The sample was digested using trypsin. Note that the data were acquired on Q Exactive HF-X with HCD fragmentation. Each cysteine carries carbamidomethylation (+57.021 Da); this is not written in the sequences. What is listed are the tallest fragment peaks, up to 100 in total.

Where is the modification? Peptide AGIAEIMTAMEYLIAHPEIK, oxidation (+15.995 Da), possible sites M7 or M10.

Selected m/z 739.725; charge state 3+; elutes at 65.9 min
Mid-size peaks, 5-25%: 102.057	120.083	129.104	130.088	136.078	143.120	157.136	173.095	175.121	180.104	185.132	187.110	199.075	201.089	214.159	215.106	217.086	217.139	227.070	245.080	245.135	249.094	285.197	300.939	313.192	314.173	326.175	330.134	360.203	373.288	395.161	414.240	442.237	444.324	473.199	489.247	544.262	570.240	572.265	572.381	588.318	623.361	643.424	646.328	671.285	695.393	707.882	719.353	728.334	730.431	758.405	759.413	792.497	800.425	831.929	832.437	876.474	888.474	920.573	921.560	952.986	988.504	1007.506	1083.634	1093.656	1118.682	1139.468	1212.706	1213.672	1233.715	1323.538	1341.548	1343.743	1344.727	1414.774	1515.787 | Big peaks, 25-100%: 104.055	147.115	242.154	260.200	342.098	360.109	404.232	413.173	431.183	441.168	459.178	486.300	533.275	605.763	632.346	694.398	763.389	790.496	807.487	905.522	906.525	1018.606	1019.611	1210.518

The site is M7, that is, AGIAEIM(+15.99)TAMEYLIAHPEIK. Localization to M7 is in line with y12 2+ at 707.882, y13 2+ at 758.405 and y12 at 1414.774; localization to M10 is not.

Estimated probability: 99%
Peaks accounted for:
147.12 → y1
260.20 → y2
486.30 → y4
623.36 → y5
694.40 → y6
807.49 → y7
920.57 → y8
1083.63 → y9
1414.77 → y12
707.88 → y12 2+
758.41 → y13 2+
831.93 → y14 2+
888.47 → y15 2+
952.99 → y16 2+
988.50 → y17 2+
242.15 → b3
313.19 → b4
442.24 → b5
129.10 → y1-H2O
130.09 → y1-NH3
214.16 → a3
285.20 → a4
414.24 → a5
314.17 → int. IAE
102.06 → immonium E
104.06 → immonium M
136.08 → immonium Y
832.44 → y14 2+ M+1
Another precursor seems to contribute: EDDVLDFAQALIK (2+, m/z 738.90): b2 245.08, b3 360.11, y3 373.29, y4 444.32, b4 459.18, b5 572.27, y5 572.38, y6 643.42, y7 790.50, y8 905.52, y9 1018.61